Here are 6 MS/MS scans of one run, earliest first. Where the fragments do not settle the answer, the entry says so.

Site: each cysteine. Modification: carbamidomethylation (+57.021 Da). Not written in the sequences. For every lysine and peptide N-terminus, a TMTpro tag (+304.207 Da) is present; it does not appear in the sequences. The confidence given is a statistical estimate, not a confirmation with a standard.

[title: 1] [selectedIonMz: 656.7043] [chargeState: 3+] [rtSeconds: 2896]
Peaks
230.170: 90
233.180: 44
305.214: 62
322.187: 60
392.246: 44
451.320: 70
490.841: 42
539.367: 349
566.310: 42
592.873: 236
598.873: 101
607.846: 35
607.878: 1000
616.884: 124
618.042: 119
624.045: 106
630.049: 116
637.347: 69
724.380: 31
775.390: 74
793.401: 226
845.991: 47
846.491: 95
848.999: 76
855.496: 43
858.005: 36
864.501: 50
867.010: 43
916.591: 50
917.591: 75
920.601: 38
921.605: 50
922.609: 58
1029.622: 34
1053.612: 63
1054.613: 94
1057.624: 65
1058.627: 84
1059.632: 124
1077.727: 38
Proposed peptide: SSSASS(ph)PPKK [0.98]
Chemical formula: C64[13C]21H146N15[15N]6O28P
Labelled peaks: 451.320 (y1+); 490.841 (y3++); 1077.727 (y4+); 539.367 (y4++); 392.246 (b1+); 566.310 (b3+); 637.347 (b4+); 724.380 (b5+); 793.401 (b6-H3PO4+); 624.045 (precursor-H3PO4+++); 305.214 (cleaved tag)

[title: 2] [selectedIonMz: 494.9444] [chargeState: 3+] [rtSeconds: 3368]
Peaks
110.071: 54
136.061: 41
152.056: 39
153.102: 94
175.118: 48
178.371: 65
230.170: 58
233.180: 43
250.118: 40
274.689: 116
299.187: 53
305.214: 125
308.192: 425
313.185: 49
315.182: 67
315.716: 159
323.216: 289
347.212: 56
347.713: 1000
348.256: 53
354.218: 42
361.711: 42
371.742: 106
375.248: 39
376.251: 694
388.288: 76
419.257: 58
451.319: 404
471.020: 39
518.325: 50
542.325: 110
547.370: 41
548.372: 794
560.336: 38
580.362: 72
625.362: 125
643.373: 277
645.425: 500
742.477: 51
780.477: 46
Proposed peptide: APST(ph)PPPK [0.80] / APS(ph)TPPPK [0.20]
Same sequence; the site is what is uncertain.
Labelled peaks (top candidate): 451.319 (y1+); 548.372 (y2+); 274.689 (y2++); 645.425 (y3+); 323.216 (y3++); 742.477 (y4+); 371.742 (y4++); 376.251 (b1+); 560.336 (b3+); 542.325 (b3-H2O+); 643.373 (b4-H3PO4+); 348.256 (a1+); 305.214 (cleaved tag)

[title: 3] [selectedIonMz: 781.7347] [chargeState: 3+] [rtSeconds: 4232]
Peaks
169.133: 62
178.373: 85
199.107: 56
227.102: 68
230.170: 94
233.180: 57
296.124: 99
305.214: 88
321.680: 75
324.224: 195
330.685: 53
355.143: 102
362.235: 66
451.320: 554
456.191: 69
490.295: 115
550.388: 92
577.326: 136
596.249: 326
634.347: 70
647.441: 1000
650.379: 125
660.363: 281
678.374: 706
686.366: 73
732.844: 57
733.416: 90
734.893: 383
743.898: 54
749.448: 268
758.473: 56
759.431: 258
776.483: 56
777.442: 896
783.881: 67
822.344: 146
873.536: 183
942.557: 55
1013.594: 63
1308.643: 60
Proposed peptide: GQSTVPPCTAS(ph)PEPVK [0.98]
Chemical formula: C86[13C]14H166N21[15N]4O34PS
Labelled peaks: 451.320 (y1+); 550.388 (y2+); 647.441 (y3+); 324.224 (y3++); 776.483 (y4+); 873.536 (y5+); 783.881 (y11++); 362.235 (b1+); 490.295 (b2+); 577.326 (b3+); 678.374 (b4+); 777.442 (b5+); 758.473 (y4-H2O+); 942.557 (y6-H3PO4+); 1013.594 (y7-H3PO4+); 686.366 (y10-H3PO4++); 734.893 (y11-H3PO4++); 660.363 (b4-H2O+); 759.431 (b5-H2O+); 650.379 (a4+); 749.448 (a5+); 199.107 (internal-PE-CO); 227.102 (internal-PE); 355.143 (internal-PPC); 456.191 (internal-PPCT); 305.214 (cleaved tag)

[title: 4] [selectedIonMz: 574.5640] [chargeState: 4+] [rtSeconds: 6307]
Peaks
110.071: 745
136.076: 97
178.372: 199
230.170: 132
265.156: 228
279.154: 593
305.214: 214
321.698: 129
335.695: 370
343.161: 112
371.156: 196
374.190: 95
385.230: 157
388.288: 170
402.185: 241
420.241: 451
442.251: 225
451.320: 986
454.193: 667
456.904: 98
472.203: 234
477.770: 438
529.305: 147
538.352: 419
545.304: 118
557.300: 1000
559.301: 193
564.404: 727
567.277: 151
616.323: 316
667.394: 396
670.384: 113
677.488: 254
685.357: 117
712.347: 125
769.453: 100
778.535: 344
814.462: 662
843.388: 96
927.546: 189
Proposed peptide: DHLVNAYNHLFESK [0.99]
Chemical formula: C92[13C]14H161N23[15N]4O29 | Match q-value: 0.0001
Labelled peaks: 451.320 (y1+); 538.352 (y2+); 667.394 (y3+); 814.462 (y4+); 927.546 (y5+); 420.241 (b1+); 557.300 (b2+); 279.154 (b2++); 670.384 (b3+); 335.695 (b3++); 769.453 (b4+); 385.230 (b4++); 442.251 (b5++); 477.770 (b6++); 559.301 (b7++); 616.323 (b8++); 456.904 (b9+++); 529.305 (a2+); 110.071 (Imm-H); 136.076 (Imm-Y); 305.214 (cleaved tag)

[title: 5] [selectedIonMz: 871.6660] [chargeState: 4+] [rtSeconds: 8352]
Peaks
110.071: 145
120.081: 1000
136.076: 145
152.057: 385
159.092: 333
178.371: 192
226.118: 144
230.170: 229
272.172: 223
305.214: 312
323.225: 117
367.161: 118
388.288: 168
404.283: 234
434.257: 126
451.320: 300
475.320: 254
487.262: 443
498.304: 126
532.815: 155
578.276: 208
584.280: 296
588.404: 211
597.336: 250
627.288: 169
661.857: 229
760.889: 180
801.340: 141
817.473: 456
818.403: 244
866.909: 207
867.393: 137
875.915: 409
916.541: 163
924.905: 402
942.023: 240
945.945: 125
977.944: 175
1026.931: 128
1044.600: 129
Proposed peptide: VALGDGVQLPPGDYSTT(ph)PGGTLFSTT(ph)PGGTR [0.10] / VALGDGVQLPPGDYSTTPGGTLFS(ph)TT(ph)PGGTR [0.10] / VALGDGVQLPPGDYSTT(ph)PGGTLFS(ph)TTPGGTR [0.05] / something unlisted [0.75]
Same sequence; the site is what is uncertain.
Labelled peaks (top candidate): 487.262 (y5+); 404.283 (b1+); 475.320 (b2+); 588.404 (b3+); 817.473 (b6+); 916.541 (b7+); 1044.600 (b8+); 367.161 (internal-PPGD); 120.081 (Imm-F); 136.076 (Imm-Y); 305.214 (cleaved tag)

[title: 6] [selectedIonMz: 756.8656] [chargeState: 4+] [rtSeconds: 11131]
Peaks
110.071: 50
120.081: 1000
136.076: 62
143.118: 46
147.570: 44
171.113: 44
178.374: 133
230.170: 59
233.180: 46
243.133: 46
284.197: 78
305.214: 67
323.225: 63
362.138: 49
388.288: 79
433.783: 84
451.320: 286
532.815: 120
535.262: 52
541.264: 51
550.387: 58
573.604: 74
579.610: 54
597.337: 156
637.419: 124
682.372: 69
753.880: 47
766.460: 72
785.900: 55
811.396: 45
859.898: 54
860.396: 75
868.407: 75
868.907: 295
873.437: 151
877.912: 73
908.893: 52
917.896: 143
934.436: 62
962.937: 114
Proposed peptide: QQDS(ph)QPEEVMDVLEM(ox)VESVK [0.50] / QQDS(ph)QPEEVM(ox)DVLEMVESVK [0.40]
Same sequence; the site is what is uncertain.
Labelled peaks (top candidate): 451.320 (y1+); 550.387 (y2+); 637.419 (y3+); 766.460 (y4+); 873.437 (b5-H3PO4+); 305.214 (cleaved tag)

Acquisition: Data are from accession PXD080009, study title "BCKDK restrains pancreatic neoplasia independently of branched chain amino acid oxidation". Species of origin: Mus musculus. The sample: material: pancreas tissue; extract: phosphopeptide enrichment (Fe-NTA). Protein cleavage by trypsin. The mass spectrometer used was Orbitrap Fusion Lumos, with HCD as the fragmentation method.